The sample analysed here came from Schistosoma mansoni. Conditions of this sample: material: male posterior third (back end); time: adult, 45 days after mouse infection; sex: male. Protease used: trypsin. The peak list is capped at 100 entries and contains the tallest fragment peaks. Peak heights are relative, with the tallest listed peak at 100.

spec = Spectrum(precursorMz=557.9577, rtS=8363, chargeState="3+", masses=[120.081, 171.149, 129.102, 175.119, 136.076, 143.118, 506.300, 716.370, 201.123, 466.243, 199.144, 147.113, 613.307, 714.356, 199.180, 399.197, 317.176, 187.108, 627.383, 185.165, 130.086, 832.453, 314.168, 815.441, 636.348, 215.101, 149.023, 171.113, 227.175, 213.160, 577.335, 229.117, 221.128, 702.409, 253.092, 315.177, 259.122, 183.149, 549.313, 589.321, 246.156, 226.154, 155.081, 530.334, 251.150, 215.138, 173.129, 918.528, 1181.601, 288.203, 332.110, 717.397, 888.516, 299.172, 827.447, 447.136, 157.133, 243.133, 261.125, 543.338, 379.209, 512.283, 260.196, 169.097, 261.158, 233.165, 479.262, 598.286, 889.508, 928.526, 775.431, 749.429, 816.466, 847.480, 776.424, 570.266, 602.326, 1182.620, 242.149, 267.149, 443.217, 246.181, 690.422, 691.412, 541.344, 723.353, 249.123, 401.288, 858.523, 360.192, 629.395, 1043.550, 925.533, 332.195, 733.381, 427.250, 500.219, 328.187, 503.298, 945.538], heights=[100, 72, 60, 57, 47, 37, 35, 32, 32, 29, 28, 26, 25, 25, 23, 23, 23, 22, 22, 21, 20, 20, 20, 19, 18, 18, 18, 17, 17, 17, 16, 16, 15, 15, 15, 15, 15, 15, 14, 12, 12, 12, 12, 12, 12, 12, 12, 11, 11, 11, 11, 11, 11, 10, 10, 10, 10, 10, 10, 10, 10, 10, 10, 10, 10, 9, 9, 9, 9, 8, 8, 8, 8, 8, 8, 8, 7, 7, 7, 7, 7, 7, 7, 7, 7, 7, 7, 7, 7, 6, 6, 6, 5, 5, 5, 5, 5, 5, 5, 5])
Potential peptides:
- VVVDTDDLVGFLHDK, probability 0.99
Mods: none | Calculated monoisotopic mass: 1670.8516 Da | Share of listed intensity explained: 29% | Bond coverage: 8 of 14
Fragment matches:
120.081,immonium F
129.102,y1-H2O
130.086,y1-NH3
147.113,y1
171.149,a2
199.144,b2
314.168,internal VVD
328.187,internal DLV
332.110,internal DTD
399.197,y3
447.136,internal DTDD
512.283,y4
716.370,y6
815.441,y7
928.526,y8
1043.550,y9